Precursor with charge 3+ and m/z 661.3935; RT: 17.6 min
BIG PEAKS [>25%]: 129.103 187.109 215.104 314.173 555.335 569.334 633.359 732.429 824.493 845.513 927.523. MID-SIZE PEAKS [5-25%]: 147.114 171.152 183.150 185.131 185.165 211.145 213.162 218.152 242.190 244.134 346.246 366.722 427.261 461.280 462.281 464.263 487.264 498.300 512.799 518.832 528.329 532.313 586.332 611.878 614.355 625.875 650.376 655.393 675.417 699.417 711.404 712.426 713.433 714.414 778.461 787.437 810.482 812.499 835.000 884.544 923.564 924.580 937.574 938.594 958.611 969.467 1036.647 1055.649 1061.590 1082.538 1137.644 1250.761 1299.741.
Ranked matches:
#1 DVVLKKEDPLLVTADKAK | 0.99
Modified residues: none
Chemical formula: C89H156N22O28
Calculated monoisotopic mass: 1981.1459 Da
Cleavages seen: 16 of 17
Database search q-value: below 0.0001
Precursor neutral mass: 1981.159 Da
Residues whose order the peaks leave open: D1-V2
Marked peaks:
y1-H2O	129.103
y1	147.114
internal PL-CO	183.150
internal VL-CO	185.165
a2	187.109
internal PL	211.145
internal VL	213.162
b2	215.104
y2	218.152
internal LK	242.190
b3	314.173
y3	346.246
y7²⁺	366.722
b4	427.261
y4	461.280
b8²⁺	464.263
b9²⁺	512.799
y10²⁺	528.329
y5	532.313
b10²⁺	569.334
b11²⁺	625.875
y6	633.359
y12²⁺	650.376
precursor-H2O³⁺	655.393
b12²⁺	675.417
y13²⁺	714.414
y7	732.429
y14²⁺	778.461
b7	812.499
y15²⁺	835.000
y8	845.513
y16²⁺	884.544
b8	927.523
y9	958.611
y10	1055.649
b10	1137.644
b11	1250.761
y12	1299.741

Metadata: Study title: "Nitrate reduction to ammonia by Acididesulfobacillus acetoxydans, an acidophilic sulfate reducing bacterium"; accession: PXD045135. Sample origin: Acididesulfobacillus acetoxydans. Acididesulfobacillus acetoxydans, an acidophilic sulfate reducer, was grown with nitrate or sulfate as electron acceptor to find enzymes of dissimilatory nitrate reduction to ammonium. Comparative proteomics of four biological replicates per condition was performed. Recorded for this sample: strain: DSM 29876; material: cells; medium: anoxic basal medium with glycerol and yeast extract; time: mid-exponential phase; treatment: sulfate as electron acceptor (20 mM sulfate). Proteins were subjected to digestion with trypsin. Acquired on Orbitrap Exploris 480 with HCD.